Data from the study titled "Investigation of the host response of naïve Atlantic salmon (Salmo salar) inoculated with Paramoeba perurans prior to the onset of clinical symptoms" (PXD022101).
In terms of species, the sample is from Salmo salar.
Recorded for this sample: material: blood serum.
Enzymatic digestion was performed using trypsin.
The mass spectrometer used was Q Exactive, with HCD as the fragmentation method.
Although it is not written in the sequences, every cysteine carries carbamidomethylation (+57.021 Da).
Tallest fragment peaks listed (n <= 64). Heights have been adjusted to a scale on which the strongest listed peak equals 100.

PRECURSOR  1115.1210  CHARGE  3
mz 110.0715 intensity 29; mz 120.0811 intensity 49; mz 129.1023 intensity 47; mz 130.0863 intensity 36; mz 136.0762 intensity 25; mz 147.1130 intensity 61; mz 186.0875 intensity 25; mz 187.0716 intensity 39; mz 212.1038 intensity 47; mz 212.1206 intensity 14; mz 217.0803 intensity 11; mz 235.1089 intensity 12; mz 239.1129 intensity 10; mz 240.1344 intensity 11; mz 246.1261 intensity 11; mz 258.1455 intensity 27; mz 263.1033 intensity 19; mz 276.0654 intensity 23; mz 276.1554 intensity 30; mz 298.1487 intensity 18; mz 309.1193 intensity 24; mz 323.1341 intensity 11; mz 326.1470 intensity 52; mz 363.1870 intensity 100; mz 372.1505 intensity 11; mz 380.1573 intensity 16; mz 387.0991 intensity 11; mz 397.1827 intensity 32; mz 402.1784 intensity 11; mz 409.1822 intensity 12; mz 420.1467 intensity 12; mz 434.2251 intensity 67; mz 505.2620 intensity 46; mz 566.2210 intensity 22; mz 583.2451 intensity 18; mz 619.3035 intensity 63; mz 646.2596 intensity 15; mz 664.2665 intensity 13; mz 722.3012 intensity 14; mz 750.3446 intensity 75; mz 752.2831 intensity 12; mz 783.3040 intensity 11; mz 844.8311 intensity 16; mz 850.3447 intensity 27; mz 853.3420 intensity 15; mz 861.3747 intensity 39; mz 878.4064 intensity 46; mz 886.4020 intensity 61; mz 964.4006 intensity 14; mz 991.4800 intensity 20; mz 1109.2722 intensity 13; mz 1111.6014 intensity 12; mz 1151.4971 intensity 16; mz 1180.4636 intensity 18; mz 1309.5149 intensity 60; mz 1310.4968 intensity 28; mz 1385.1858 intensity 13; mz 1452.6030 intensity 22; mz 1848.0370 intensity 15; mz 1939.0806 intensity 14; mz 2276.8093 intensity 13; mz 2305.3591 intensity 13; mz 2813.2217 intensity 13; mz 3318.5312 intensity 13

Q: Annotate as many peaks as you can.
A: 110.0715 imm(H) | 120.0811 imm(F) | 129.1023 y1-H2O | 130.0863 y1-NH3 | 136.0762 imm(Y) | 147.1130 y1 | 186.0875 internal NA | 187.0716 internal GE | 212.1038 internal PN | 217.0803 internal TD | 235.1089 a2 | 239.1129 internal TH | 258.1455 y2-H2O | 263.1033 b2 | 276.0654 internal DC | 276.1554 y2 | 326.1470 internal PNN | 363.1870 y3 | 372.1505 internal NAGE | 397.1827 internal PNNA | 402.1784 internal YTH | 434.2251 y4 | 505.2620 y5 | 583.2451 internal PNNAGE | 619.3035 y6 | 646.2596 b5-H2O | 664.2665 b5 | 750.3446 y7 | 752.2831 b12-NH3(2+) | 844.8311 b14-NH3(2+) | 850.3447 b6 | 853.3420 b14(2+) | 861.3747 y8-NH3 | 878.4064 y8 | 964.4006 b7 | 991.4800 y9 | 1151.4971 y10 | 1180.4636 b9 | 1309.5149 b10 | 1452.6030 y13

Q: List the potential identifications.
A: FDYTHWNTDEPNNAGEGEDCLQMNAASEK, very strong, 99%

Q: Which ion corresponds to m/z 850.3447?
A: The peak at m/z 850.3447 belongs to b6, i.e. the first 6 residues (FDYTHW), charge 1+.